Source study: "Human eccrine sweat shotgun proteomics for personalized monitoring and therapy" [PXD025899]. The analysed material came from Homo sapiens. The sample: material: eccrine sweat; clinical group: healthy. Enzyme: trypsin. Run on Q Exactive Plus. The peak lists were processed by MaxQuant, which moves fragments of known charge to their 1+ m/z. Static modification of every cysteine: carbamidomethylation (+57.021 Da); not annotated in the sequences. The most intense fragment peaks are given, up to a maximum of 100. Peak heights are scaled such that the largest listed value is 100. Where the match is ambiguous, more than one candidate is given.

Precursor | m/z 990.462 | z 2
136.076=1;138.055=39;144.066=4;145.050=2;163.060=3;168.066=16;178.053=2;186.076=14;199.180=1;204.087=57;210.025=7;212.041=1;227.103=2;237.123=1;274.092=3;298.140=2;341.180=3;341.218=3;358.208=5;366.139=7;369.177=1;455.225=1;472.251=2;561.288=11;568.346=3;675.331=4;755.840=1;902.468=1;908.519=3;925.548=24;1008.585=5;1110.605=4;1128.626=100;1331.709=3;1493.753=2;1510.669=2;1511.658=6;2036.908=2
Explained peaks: 358.21 [y3] | 472.25 [y4] | 341.22 [b3] | 568.35 [b5] | 341.18 [y3-17] | 455.23 [y4-17] | 199.18 [a2] | 138.06 [HexNAc fragment] | 144.07 [HexNAc fragment] | 168.07 [HexNAc-2H2O] | 186.08 [HexNAc-H2O] | 204.09 [HexNAc] | 366.14 [HexHexNAc] | 925.55 [Y0] | 1128.63 [Y1] | 1331.71 [Y2] | 1493.75 [Y3]
Possible identities:
* LLNINPN[Glycan:HexNAc2Hex4]K: 0.90
Elemental formula: C81H138N14O42 | Calculated mass: 1978.9093 Da | Cleavages seen: 3 of 7 | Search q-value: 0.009 | Protein's organism: Homo sapiens | Precursor neutral mass: 1978.909 Da